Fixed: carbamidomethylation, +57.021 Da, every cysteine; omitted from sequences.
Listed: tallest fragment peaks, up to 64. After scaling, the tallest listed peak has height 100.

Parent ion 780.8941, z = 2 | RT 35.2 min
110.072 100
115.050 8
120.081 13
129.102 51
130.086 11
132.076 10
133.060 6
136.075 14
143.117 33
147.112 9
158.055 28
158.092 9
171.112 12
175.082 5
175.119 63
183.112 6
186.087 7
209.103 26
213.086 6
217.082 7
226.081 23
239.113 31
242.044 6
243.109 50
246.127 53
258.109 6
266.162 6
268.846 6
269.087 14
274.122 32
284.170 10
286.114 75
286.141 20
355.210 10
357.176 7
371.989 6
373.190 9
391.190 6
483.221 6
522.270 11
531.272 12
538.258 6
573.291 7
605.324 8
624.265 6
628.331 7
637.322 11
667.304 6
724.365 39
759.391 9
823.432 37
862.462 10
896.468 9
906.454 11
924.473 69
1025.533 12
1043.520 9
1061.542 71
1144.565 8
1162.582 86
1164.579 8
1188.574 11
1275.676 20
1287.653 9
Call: (carb)-NQITHTVSVFSER (0.99)
Molecular formula: C66H105N21O23 | Calculated mass: 1559.7692 Da | Precursor mass error: +2.8 ppm | Share of listed intensity explained: 59% | Bonds covered: 11 of 12 | Protein's organism: Homo sapiens
Peak labels: 175.119: y1, 391.190: y3, 538.258: y4, 637.322: y5, 724.365: y6, 823.432: y7, 924.473: y8, 1061.542: y9, 531.272: y9(2+), 1162.582: y10, 1275.676: y11, 158.055: b1, 286.114: b2, 158.092: y1-NH3, 373.190: y3-H2O, 1043.520: y9-H2O, 522.270: y9-H2O(2+), 1144.565: y10-H2O, 573.291: y10-NH3(2+), 269.087: b2-NH3, 483.221: b4-NH3, 906.454: b8-H2O, 217.082: SE internal, 239.113: TH internal, 110.072: imm H, 120.081: imm F

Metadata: Sample organism: Homo sapiens. The proteins underwent trypsin digestion. Fragment ions were generated by HCD.